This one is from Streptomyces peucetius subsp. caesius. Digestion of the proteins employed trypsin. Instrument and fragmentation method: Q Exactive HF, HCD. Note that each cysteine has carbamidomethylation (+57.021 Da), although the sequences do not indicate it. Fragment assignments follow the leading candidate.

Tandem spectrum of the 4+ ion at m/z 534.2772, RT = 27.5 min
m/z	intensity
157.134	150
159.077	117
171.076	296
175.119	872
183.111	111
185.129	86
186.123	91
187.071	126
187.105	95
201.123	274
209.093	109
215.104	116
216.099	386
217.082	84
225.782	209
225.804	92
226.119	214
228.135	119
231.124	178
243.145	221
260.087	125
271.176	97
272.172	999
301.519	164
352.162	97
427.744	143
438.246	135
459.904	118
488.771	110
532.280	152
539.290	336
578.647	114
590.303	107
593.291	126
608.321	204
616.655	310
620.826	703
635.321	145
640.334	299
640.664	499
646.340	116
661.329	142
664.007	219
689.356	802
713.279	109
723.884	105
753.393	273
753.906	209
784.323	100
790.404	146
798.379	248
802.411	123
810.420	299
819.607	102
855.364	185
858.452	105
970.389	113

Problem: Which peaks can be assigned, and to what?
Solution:
ion	m/z
y1 +R	175.12
y7^2	438.25
y8^2 +T	488.77
y9^2 +T	539.29
y10^2 +Y	620.83
y11^2 +H	689.36
y11^3	459.90
y12^2 +K	753.39
y13^2 +N	810.42
y15^3 +DI	616.66
y16^3 +A	640.33
y17^3 +A	664.01
b3 +SGA	216.10
y7-NH3	858.45
TG internal	159.08
AD internal	187.07
IN internal	228.14
NK internal	243.15
y16^3+i	640.66

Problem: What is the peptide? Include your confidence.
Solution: SGAADINKHYTTGPNYLRR - secure